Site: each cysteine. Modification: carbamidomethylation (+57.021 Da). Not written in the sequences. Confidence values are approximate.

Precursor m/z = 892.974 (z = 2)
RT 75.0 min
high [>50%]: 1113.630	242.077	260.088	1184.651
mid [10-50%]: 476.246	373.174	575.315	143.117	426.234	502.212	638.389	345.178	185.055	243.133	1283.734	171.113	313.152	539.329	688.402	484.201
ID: DSGLEVAPSQIIVTNGGK
Posterior probability: 90%
PTMs: none; Intensity explained: 98%; Backbone bonds with an ion: 8 of 17; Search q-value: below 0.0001; Precursor neutral mass: 1783.933 Da; Residues whose order the peaks leave open: D1-G3, P8-I11, T14-K18
Peak labels: 143.117 is internal-GL-CO | 171.113 is internal-GL | 185.055 is b2-H2O+ | 242.077 is b3-H2O+ | 243.133 is internal-LE | 260.088 is b3+ | 313.152 is internal-PSQ | 345.178 is a4+ | 373.174 is b4+ | 426.234 is internal-PSQI | 476.246 is y5+ | 484.201 is b5-H2O+ | 502.212 is b5+ | 575.315 is y6+ | 638.389 is internal-PSQIIV | 688.402 is y7+ | 1113.630 is y11+ | 1184.651 is y12+ | 1283.734 is y13+

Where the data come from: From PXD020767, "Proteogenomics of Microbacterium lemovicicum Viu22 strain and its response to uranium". Sample: Microbacterium sp. LEw-1055. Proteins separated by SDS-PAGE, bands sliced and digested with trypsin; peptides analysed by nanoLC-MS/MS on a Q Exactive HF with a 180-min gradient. The protease used was trypsin. The peptides were measured on Q Exactive HF.